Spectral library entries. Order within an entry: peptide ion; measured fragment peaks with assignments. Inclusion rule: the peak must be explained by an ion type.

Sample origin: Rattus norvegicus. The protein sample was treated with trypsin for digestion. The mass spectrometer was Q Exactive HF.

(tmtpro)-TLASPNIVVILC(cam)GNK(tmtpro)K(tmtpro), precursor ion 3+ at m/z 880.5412
305.215 <308> <tag ion>; 325.188 <96> <int PNI>; 406.263 <170> <b1>; 451.320 <408> <y1>; 519.347 <224> <b2>
590.384 <392> <b3>; 659.406 <119> <b4-H2O>; 677.416 <944> <b4>; 883.623 <86> <y2>; 888.511 <877> <b6>
973.601 <179> <y12-NH3(2+)>; 1001.596 <782> <b7>; 1054.686 <234> <y4>; 1100.665 <469> <b8>; 1199.734 <270> <b9>
1214.719 <528> <y5>; 1312.817 <118> <b10>; 1327.803 <437> <y6>; 1440.888 <385> <y7>; 1539.958 <275> <y8>
1639.024 <164> <y9>; 1963.207 <142> <y12>; 2639.610 <999> <parent>
ID confidence: high, 99%